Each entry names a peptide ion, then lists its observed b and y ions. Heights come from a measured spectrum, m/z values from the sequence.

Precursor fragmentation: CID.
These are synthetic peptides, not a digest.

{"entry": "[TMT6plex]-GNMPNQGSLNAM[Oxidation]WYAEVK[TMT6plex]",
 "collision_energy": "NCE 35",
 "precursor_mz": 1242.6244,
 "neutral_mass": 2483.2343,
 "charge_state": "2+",
 "mz_array": [376.276, 475.344, 532.275, 675.424, 838.487, 871.429, 1015.483, 1024.567, 1128.567, 1313.647, 1952.974],
 "intensity_array": [333, 667, 667, 667, 667, 667, 333, 667, 1000, 667, 333],
 "ann": ["y(1)", "y(2)", "b(3)", "y(4)", "y(5)", "b(6)", "b(8)", "y(6)", "b(9)", "b(11)", "y(15)"]}

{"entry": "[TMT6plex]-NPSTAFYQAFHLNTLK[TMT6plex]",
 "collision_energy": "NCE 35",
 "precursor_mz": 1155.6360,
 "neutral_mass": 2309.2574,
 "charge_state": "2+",
 "mz_array": [344.213, 376.276, 441.266, 489.360, 528.298, 586.853, 590.407, 629.346, 700.383, 704.450, 747.372, 803.914, 817.534, 847.451, 860.936, 891.991, 911.460, 935.507, 954.593, 968.002, 984.033, 1010.514, 1101.662, 1138.573, 1172.699, 1209.610, 1300.757, 1356.679, 1463.821, 1493.737, 1606.822, 1610.889, 1681.926, 1720.865, 1821.912, 1870.006, 1934.996, 1967.059],
 "intensity_array": [167, 1000, 21, 167, 146, 188, 208, 271, 271, 438, 146, 125, 375, 125, 42, 104, 83, 188, 396, 271, 604, 271, 500, 708, 396, 521, 208, 583, 208, 167, 188, 208, 146, 125, 83, 42, 167, 396],
 "ann": ["b(1)", "y(1)", "b(2)", "y(2)", "b(3)", "y(8)^2", "y(3)", "b(4)", "b(5)", "y(4)", "b(11)^2", "b(12)^2", "y(5)", "b(6)", "b(13)^2", "y(13)^2", "b(14)^2", "y(14)^2", "y(6)", "b(15)^2", "y(15)^2", "b(7)", "y(7)", "b(8)", "y(8)", "b(9)", "y(9)", "b(10)", "y(10)", "b(11)", "b(12)", "y(11)", "y(12)", "b(13)", "b(14)", "y(14)", "b(15)", "y(15)"]}

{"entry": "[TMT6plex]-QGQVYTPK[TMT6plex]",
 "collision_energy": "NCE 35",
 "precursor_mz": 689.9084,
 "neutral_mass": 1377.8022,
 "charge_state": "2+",
 "mz_array": [358.229, 376.276, 415.250, 473.328, 482.787, 511.298, 543.309, 574.376, 642.377, 737.440, 805.441, 836.508, 906.488, 964.567, 1003.541, 1021.588],
 "intensity_array": [200, 240, 110, 1000, 10, 10, 460, 260, 570, 390, 390, 220, 570, 50, 40, 340],
 "ann": ["b(1)", "y(1)", "b(2)", "y(2)", "y(6)^2", "y(7)^2", "b(3)", "y(3)", "b(4)", "y(4)", "b(5)", "y(5)", "b(6)", "y(6)", "b(7)", "y(7)"]}